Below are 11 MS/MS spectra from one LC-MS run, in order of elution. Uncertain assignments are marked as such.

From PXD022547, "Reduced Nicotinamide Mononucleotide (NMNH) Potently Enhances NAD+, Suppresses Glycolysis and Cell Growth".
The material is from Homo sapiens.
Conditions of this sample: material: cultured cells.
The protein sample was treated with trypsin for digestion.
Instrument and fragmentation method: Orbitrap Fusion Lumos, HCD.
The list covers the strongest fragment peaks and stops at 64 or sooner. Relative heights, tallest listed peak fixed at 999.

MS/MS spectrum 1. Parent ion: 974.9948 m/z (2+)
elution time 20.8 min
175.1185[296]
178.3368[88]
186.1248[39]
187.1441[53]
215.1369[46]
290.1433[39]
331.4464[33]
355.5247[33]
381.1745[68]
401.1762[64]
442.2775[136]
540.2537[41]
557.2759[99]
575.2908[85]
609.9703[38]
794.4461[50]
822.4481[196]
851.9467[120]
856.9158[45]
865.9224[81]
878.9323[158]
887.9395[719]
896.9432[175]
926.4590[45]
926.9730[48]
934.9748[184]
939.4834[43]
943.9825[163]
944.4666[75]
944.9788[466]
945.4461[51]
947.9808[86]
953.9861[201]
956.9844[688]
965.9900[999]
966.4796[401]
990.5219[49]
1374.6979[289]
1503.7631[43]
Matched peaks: 175.12 y1; 290.14 y2; 575.29 y4; 215.14 b2; 442.28 b4; 822.45 b8; 990.52 b10; 1374.70 b14; 1503.76 b15; 887.94 b17²⁺; 557.28 y4-H2O; 878.93 b17-H2O²⁺; 187.14 a2; 794.45 a8; 965.99 parent-H2O²⁺; 966.48 parent-NH3²⁺; 381.17 int. PGPE; 401.18 int. DER
Top hit: TLARPGPEPAPATDERDR
Estimated confidence: 90%
Precursor neutral mass: 1947.975 Da
Stretches of unproven order: T1-L2, A3-R4, P5-E8, P9-A10, P11-D14

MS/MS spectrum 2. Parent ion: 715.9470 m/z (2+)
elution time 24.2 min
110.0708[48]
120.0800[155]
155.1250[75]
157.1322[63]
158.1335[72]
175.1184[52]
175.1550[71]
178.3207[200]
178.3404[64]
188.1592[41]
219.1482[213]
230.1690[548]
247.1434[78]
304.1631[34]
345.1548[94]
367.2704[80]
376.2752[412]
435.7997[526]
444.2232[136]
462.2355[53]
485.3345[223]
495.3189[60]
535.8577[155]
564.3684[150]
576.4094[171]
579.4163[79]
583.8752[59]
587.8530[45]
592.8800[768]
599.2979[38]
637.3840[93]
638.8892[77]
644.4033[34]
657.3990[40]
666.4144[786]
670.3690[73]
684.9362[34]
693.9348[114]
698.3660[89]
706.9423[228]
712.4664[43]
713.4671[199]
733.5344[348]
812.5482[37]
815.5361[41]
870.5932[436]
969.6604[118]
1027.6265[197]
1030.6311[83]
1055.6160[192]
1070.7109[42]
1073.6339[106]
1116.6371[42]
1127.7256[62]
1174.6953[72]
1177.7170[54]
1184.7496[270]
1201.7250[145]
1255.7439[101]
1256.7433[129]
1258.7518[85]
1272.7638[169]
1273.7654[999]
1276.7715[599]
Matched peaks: 376.28 y1; 733.53 y2; 870.59 y3; 969.66 y4; 485.33 y4²⁺; 1070.71 y5; 535.86 y5²⁺; 1127.73 y6; 564.37 y6²⁺; 1184.75 y7; 592.88 y7²⁺; 666.41 y8²⁺; 247.14 b2; 304.16 b3; 462.24 b5; 698.37 b7; 1055.62 b8; 583.88 y7-H2O²⁺; 444.22 b5-H2O; 219.15 a2; 670.37 a7; 1027.63 a8; 706.94 parent-H2O²⁺; 110.07 immonium H; 120.08 immonium F; 230.17 whole tag
Top hit: VFGGTVHK[+229.1629]K[+229.1629]
Estimated confidence: 99%
Precursor neutral mass: 1429.879 Da
Stretches of unproven order: none

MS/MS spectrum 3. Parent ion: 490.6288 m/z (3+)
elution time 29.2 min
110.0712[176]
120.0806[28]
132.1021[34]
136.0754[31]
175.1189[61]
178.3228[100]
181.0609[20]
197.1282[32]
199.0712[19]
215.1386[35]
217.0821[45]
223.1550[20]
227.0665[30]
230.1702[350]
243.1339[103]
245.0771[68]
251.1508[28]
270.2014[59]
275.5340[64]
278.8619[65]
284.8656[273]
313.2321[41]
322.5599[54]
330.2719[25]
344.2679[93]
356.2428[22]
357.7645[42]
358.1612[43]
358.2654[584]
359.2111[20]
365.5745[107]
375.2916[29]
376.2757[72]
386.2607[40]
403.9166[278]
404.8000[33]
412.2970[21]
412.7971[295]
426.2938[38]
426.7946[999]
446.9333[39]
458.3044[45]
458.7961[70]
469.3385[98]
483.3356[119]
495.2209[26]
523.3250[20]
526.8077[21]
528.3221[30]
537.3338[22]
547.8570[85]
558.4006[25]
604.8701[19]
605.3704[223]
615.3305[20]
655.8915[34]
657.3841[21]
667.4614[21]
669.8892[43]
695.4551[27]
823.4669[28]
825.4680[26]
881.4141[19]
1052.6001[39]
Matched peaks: 132.10 y1; 358.27 b1; 426.79 b3²⁺; 483.34 b4²⁺; 547.86 b5²⁺; 605.37 b6²⁺; 669.89 b7²⁺; 243.13 y2-H2O; 358.16 y3-H2O; 330.27 a1; 217.08 int. ED-CO; 223.16 int. HL-CO; 227.07 int. ED-H2O; 245.08 int. ED; 251.15 int. HL; 495.22 int. HLED; 110.07 immonium H; 230.17 whole tag
Top hit: [+229.1629]-KK[+229.1629]HLEDEL
Estimated confidence: 60%
Lower-ranked matches: K[+229.1629]K[+229.1629]HLEDEL, 20%
Precursor neutral mass: 1468.865 Da

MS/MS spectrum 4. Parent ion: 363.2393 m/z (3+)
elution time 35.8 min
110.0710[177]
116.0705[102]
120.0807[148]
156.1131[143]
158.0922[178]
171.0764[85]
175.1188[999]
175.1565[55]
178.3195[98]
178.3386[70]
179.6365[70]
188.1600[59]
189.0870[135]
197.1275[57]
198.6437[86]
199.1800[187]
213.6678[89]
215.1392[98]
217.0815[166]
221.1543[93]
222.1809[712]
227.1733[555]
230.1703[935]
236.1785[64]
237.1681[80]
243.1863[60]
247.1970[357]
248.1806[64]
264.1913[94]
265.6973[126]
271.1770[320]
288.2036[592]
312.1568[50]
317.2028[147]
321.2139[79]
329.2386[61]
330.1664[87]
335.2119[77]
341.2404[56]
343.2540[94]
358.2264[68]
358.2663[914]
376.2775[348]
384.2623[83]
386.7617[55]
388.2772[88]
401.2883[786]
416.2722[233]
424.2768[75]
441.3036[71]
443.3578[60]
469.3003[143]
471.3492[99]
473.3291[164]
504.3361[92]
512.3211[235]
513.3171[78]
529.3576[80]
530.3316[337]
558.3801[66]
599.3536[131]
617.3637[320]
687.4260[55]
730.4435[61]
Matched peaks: 175.12 y1; 288.20 y2; 401.29 y3; 530.33 y4; 617.36 y5; 730.44 y6; 358.27 b1; 179.64 b1²⁺; 471.35 b2; 236.18 b2²⁺; 558.38 b3; 687.43 b4; 158.09 y1-NH3; 271.18 y2-NH3; 384.26 y3-NH3; 512.32 y4-H2O; 599.35 y5-H2O; 227.17 b2-H2O²⁺; 335.21 b4-H2O²⁺; 443.36 a2; 189.09 int. SE-CO; 217.08 int. SE; 312.16 int. LSE-H2O; 330.17 int. LSE; 230.17 whole tag
Top hit: [+229.1629]-KLSELLR
Estimated confidence: 80%
Lower-ranked matches: K[+229.1629]LSELLR, 15%
Precursor neutral mass: 1086.696 Da

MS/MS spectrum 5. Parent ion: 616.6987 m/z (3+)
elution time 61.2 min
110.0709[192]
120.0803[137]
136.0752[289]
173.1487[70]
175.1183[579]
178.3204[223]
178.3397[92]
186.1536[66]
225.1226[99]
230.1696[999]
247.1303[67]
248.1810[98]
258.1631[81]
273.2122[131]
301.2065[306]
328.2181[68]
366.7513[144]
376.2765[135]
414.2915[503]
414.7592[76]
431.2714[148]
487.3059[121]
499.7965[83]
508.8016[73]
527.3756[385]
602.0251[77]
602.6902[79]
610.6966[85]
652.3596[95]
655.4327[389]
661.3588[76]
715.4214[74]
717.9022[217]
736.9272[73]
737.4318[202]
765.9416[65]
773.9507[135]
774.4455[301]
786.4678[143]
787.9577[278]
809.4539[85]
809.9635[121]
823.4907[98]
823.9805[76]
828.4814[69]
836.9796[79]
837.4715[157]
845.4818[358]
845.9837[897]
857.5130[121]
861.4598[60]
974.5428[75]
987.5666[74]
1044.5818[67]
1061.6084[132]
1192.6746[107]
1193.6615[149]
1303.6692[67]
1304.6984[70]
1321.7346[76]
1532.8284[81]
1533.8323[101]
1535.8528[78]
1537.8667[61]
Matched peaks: 175.12 y1; 366.75 y4²⁺; 431.27 y5²⁺; 1061.61 y7; 1192.67 y8; 773.95 y11²⁺; 301.21 b1; 414.29 b2; 527.38 b3; 655.43 b4; 786.47 b5; 857.51 b6; 736.93 b9²⁺; 836.98 b11²⁺; 1044.58 y7-NH3; 1303.67 y9-NH3; 652.36 y9-NH3²⁺; 828.48 b11-NH3²⁺; 273.21 a1; 610.70 parent-NH3³⁺; 230.17 whole tag; 737.43 b9²⁺+i; 774.45 y11²⁺+i
Top hit: [+229.1629]-ALLQMAEEK[+229.1629]TVR at M+1
Estimated confidence: 99%
Precursor neutral mass: 1847.074 Da (M+1 peak)
Stretches of unproven order: T10-V11

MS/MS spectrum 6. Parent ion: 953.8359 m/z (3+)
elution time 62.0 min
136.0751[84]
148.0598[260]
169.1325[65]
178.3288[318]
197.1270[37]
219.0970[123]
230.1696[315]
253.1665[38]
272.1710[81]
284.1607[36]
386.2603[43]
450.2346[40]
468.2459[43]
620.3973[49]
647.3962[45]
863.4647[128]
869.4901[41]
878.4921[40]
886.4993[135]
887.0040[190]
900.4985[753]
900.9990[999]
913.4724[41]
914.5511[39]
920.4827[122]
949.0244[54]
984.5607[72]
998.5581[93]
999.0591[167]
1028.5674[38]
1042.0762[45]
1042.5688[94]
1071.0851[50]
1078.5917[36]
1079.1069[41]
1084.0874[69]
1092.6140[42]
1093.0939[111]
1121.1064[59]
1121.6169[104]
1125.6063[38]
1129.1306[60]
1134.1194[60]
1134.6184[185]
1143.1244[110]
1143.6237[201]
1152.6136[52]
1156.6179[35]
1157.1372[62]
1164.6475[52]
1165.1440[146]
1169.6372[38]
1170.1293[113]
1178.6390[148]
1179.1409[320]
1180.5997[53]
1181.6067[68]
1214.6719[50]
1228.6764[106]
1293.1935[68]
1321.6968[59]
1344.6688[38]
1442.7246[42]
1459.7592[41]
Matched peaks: 148.06 y1; 219.10 y2; 863.46 b7; 920.48 b8; 1180.60 b10; 1442.72 b12; 900.50 b13²⁺; 949.02 b14²⁺; 998.56 b15²⁺; 1042.08 b16²⁺; 1143.12 b18²⁺; 1178.64 b19²⁺; 913.47 y15-NH3²⁺; 253.17 b2-NH3; 1084.09 b17-NH3²⁺; 1134.12 b18-H2O²⁺; 1134.62 b18-NH3²⁺; 1169.64 b19-H2O²⁺; 1170.13 b19-NH3²⁺; 284.16 int. PVS; 620.40 int. YVK[+229.1629]; 136.08 immonium Y; 230.17 whole tag; 901.00 b13²⁺+i; 999.06 b15²⁺+i; 1042.57 b16²⁺+i; 1143.62 b18²⁺+i; 1179.14 b19²⁺+i; 1181.61 b10+i
Top hit: LRTYLSEGPYYVK[+229.1629]PVSTTAVEGAE
Estimated confidence: 99%
Precursor neutral mass: 2858.486 Da
Stretches of unproven order: L1-E7, P9-Y10, Y11-V12, V20-G22

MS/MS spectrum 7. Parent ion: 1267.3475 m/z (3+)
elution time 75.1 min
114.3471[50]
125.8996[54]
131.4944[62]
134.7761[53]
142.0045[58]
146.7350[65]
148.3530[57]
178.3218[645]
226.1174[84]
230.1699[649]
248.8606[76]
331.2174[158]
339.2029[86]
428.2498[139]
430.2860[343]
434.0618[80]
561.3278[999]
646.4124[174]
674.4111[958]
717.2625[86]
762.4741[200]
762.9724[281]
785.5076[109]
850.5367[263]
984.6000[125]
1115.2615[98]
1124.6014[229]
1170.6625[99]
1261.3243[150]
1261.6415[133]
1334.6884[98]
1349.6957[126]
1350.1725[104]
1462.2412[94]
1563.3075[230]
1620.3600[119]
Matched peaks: 428.25 y4; 785.51 y5; 984.60 y7; 1170.66 y9; 331.22 b1; 430.29 b2; 561.33 b3; 674.41 b4; 762.47 b10²⁺; 1334.69 b20-NH3²⁺; 646.41 a4; 226.12 int. PQ; 339.20 int. PQL; 850.54 int. PGPQLK[+229.1629]; 230.17 whole tag; 762.97 b10²⁺+i
Top hit: [+229.1629]-TVMIPGPQLK[+229.1629]PEEEYEEAQGEAQK[+229.1629]PQLA at M+2
Estimated confidence: 90%
Precursor neutral mass: 3799.021 Da (M+2 peak)
Stretches of unproven order: P5-K10, P11-Q19, G20-E21, A22-Q23, P25-A28

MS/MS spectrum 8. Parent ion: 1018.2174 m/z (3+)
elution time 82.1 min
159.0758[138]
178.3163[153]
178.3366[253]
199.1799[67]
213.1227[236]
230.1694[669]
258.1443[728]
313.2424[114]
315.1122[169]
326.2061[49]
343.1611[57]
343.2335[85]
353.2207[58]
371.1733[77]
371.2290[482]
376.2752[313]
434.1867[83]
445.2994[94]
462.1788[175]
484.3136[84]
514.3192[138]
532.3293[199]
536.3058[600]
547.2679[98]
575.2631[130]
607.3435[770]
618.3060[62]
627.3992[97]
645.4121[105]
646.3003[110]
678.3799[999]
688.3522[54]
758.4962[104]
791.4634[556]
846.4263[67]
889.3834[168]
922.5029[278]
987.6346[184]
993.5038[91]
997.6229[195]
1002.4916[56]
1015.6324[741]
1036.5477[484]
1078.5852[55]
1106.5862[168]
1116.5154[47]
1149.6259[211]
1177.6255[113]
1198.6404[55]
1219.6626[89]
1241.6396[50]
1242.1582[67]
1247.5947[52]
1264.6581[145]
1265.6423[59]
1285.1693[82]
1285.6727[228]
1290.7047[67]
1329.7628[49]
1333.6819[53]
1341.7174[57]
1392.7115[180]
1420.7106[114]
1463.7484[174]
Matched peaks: 376.28 y1; 536.31 y2; 607.34 y3; 678.38 y4; 791.46 y5; 922.50 y6; 1036.55 y7; 1149.63 y8; 1264.66 y9; 1392.71 y11; 1463.75 y12; 1285.17 y20²⁺; 1341.72 y21²⁺; 159.08 b2; 258.14 b3; 371.23 b4; 484.31 b5; 1015.63 b8; 688.35 y11-NH3²⁺; 353.22 b4-H2O; 997.62 b8-H2O; 343.23 a4; 987.63 a8; 315.11 int. PGC[+57.0215]; 343.16 int. DIN; 445.30 int. SK[+229.1629]; 462.18 int. PGC[+57.0215]F; 514.32 int. SSK[+229.1629]-H2O; 532.33 int. SSK[+229.1629]; 575.26 int. PGC[+57.0215]FI; 645.41 int. ISSK[+229.1629]; 646.30 int. PGC[+57.0215]FIA; 230.17 whole tag; 1285.67 y20²⁺+i
Top hit: SAVLISSK[+229.1629]PGC[+57.0215]FIAGADINMLAAC[+57.0215]K[+229.1629]
Estimated confidence: 99%
Precursor neutral mass: 3051.630 Da
Stretches of unproven order: S1-A2, S6-K8, P9-I13, G15-A16

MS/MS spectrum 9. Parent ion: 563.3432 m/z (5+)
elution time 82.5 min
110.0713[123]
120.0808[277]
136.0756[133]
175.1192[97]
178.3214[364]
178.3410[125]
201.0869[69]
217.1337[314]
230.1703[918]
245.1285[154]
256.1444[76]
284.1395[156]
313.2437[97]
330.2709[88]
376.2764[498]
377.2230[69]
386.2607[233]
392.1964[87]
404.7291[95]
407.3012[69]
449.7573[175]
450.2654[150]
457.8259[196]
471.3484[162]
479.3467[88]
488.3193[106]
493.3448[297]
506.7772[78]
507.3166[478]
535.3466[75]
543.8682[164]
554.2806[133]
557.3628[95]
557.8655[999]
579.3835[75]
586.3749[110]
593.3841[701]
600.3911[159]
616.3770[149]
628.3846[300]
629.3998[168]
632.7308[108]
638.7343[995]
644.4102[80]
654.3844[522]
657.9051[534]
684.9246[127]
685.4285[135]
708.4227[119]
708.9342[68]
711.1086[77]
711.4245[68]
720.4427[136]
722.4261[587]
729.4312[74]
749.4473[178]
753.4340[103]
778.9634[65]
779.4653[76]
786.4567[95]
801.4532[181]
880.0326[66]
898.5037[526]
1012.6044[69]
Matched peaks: 376.28 y1; 507.32 y2; 654.38 y3; 801.45 y4; 898.50 y5; 449.76 y5²⁺; 628.38 y6²⁺; 684.92 y7²⁺; 749.45 y8²⁺; 407.30 b3²⁺; 457.83 b4²⁺; 493.34 b5²⁺; 557.87 b6²⁺; 593.38 b7²⁺; 657.91 b8²⁺; 722.43 b9²⁺; 778.96 b10²⁺; 638.73 b11³⁺; 201.09 int. AE; 217.13 int. PF-CO; 245.13 int. PF; 392.20 int. PFF; 471.35 int. K[+229.1629]L; 600.39 int. ELK[+229.1629]; 729.43 int. EELK[+229.1629]; 120.08 immonium F; 230.17 whole tag; 685.43 y7²⁺+i; 779.47 b10²⁺+i
Top hit: [+229.1629]-IK[+229.1629]LTAEAEELK[+229.1629]PFFMK[+229.1629] at M+1
Estimated confidence: 99%
Precursor neutral mass: 2811.680 Da (M+1 peak)
Stretches of unproven order: I1-L3

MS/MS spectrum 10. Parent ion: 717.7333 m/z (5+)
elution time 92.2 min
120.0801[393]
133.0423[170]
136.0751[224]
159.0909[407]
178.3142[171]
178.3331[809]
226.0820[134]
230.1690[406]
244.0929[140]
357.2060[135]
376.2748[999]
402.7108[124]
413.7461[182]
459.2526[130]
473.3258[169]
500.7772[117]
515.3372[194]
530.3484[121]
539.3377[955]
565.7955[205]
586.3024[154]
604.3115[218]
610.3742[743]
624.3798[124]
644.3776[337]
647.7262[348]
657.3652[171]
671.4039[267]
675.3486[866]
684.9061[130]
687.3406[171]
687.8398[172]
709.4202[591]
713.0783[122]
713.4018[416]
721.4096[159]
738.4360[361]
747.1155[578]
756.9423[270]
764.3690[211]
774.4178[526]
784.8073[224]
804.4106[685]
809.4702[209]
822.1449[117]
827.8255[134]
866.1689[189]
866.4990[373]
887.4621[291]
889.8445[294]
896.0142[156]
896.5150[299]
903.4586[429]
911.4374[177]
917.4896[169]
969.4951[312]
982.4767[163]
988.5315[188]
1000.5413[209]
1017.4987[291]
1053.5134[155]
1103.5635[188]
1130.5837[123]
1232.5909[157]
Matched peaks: 376.27 y1; 539.34 y2; 610.37 y3; 738.44 y4; 809.47 y5; 969.50 y6; 604.31 b4; 675.35 b5; 774.42 b6; 903.46 b7; 1017.50 b8; 1130.58 b9; 721.41 y4-NH3; 586.30 b4-H2O; 120.08 immonium F; 133.04 immonium C(cam); 136.08 immonium Y; 159.09 immonium W; 230.17 whole tag
Top hit: [+229.1629]-EGTSAVENLNEMQC[+57.0215]MWFQTEC[+57.0215]AQAYK[+229.1629] at M+1
Estimated confidence: 90%
Precursor neutral mass: 3583.630 Da (M+1 peak)
Stretches of unproven order: E1-S4, N10-E20

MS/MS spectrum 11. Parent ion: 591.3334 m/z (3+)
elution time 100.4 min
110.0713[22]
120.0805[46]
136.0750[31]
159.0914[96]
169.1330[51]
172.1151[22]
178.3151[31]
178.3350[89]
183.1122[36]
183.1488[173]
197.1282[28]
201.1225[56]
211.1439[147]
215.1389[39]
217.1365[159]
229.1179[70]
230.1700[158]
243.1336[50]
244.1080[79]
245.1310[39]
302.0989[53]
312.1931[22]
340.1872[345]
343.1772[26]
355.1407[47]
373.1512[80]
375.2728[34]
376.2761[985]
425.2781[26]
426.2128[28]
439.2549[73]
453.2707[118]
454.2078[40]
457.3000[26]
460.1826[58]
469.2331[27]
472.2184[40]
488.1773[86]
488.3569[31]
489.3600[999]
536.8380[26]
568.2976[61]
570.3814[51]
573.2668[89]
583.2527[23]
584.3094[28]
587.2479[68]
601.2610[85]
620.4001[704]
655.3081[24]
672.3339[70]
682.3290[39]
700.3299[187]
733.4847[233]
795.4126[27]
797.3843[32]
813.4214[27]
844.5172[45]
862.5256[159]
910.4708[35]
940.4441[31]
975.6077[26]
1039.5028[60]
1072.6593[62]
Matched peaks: 376.28 y1; 489.36 y2; 620.40 y3; 733.48 y4; 862.53 y5; 975.61 y6; 1072.66 y7; 536.84 y7²⁺; 229.12 b2; 601.26 b5; 700.33 b6; 797.38 b7; 910.47 b8; 1039.50 b9; 844.52 y5-H2O; 583.25 b5-H2O; 201.12 a2; 573.27 a5; 672.33 a6; 169.13 int. VP-CO; 183.15 int. PL-CO; 197.13 int. VP; 211.14 int. PL; 215.14 int. LE-CO; 217.14 int. IM-CO; 243.13 int. LE; 244.11 int. GW; 245.13 int. IM; 302.10 int. DEG; 340.19 int. PLE; 343.18 int. GWV; 355.14 int. EGW-H2O; 373.15 int. EGW; 439.25 int. VPLE; 453.27 int. PLEI; 472.22 int. EGWV; 488.18 int. DEGW; 584.31 int. PLEIM; 159.09 immonium W; 230.17 whole tag
Top hit: LDEGWVPLEIMIK[+229.1629]
Estimated confidence: 99%
Precursor neutral mass: 1770.978 Da
Stretches of unproven order: L1-D2, E3-W5